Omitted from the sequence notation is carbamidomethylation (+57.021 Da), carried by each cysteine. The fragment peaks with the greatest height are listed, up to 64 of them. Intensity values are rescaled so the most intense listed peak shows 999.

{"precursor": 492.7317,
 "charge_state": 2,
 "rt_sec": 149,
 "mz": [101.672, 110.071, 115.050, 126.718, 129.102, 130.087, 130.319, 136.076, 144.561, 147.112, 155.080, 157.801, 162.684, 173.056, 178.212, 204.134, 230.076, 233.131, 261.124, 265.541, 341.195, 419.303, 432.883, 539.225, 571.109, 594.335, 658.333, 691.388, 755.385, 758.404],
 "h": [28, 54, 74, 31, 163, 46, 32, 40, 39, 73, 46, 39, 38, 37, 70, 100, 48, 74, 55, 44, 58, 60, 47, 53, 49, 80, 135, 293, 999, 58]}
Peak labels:
147.112: y1
204.134: y2
341.195: y3
658.333: y6
755.385: y7
115.050: b2
230.076: b3
129.102: y1-H2O
130.087: y1-NH3
594.335: y6-CH4SO
691.388: y7-CH4SO
155.080: int. PG
173.056: int. GD
233.131: int. LM[Oxidation]-CO
261.124: int. LM[Oxidation]
110.071: immonium H
Putative peptide: GGDPGLM[Oxidation]HGK, probability 99%
Theoretical neutral mass: 983.4495 Da
Error: -0.6 ppm
Cleavages seen: 6 of 9
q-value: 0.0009
Precursor neutral mass: 983.449 Da

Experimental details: Cell line proteomes, deep-scale with peptide fractionation; LC-MS/MS on an Orbitrap Fusion Lumos; reanalysed with MaxQuant. Proteolysis was carried out with trypsin. Instrument of acquisition: Orbitrap Fusion Lumos.